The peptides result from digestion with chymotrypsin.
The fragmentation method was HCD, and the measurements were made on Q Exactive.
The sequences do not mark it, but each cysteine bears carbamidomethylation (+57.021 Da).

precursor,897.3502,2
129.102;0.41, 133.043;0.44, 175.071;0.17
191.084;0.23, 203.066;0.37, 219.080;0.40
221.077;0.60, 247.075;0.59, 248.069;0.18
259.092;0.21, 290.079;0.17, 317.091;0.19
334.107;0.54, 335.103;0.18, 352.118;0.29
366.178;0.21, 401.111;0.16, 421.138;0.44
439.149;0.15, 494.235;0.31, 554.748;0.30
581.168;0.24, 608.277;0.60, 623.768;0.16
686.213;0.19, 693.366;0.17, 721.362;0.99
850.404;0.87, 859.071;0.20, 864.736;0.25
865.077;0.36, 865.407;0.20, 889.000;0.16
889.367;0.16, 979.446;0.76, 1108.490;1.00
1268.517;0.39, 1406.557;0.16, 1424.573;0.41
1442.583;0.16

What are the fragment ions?
133.043 Imm-C(cam) | 175.071 internal-SS | 191.084 internal-SM-CO | 203.066 y2-H2O | 219.080 internal-SM | 221.077 y2 | 247.075 internal-MD | 248.069 internal-CS | 259.092 internal-EE | 290.079 internal-EC | 317.091 internal-CSS-H2O | 334.107 y3-H2O | 335.103 internal-CSS | 352.118 y3 | 366.178 b3 | 421.138 y4-H2O | 439.149 y4 | 494.235 b4 | 554.748 b9++ | 608.277 b5 | 686.213 y6 | 693.366 a6 | 721.362 b6 | 850.404 b7 | 979.446 b8 | 1108.490 b9 | 1268.517 b10 | 1424.573 b12-H2O | 1442.583 b12

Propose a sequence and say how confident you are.
IDHQNIEEECSSMDS
P(correct): 99%

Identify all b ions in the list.
b3, b4, b5, b6, b7, b8, b9, b10 and b12.